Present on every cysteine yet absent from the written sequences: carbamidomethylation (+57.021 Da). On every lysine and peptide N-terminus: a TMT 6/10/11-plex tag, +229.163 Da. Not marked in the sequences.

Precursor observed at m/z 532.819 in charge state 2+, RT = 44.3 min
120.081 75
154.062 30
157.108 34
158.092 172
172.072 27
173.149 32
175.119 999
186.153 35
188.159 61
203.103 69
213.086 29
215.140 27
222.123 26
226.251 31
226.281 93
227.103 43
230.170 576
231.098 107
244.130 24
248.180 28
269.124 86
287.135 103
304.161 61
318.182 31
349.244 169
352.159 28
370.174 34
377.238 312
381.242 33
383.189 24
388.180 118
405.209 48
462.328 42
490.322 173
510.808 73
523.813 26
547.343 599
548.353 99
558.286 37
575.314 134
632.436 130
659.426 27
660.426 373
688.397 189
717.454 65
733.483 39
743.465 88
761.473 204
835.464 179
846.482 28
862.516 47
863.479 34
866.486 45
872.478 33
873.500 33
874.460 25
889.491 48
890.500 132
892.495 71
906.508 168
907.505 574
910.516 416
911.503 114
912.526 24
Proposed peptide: FLGLTER [99%]
Molecular formula: C46[13C]4H82N11[15N]O13
Monoisotopic mass: 1063.6229 Da
Intensity explained: 63%
Bond coverage: 6 of 6
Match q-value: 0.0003
Species: Homo sapiens
Measured neutral mass: 1063.623 Da
Order not shown by the fragments: none
Peaks accounted for:
ion	m/z
y_1	175.12
b_3	547.34
intact tag	230.17
b_4	660.43
b_1	377.24
b_5	761.47
y_6	688.40
b_2	490.32
y_1-NH3	158.09
a_1	349.24
y_5	575.31
a_4	632.44
y_3-NH3	388.18
TE internal	231.10
y_2-NH3	287.14
b_5-H2O	743.47
immonium F	120.08
TE-CO internal	203.10
y_2	304.16
y_3	405.21
a_2	462.33
a_5	733.48
y_5-NH3	558.29
y_1-H2O	157.11
TE-H2O internal	213.09
LT internal	215.14
prec-H2O++	523.81

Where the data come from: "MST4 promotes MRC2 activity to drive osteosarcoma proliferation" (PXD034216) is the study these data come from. Material from Homo sapiens was analysed. Experimental condition: strain: SaOS-2; material: osteosarcoma cells; tmt mix: MST4 overexpression and empty vector control, three replicates each. Proteins were subjected to digestion with trypsin. Mass spectrometer Orbitrap Fusion, fragmentation HCD.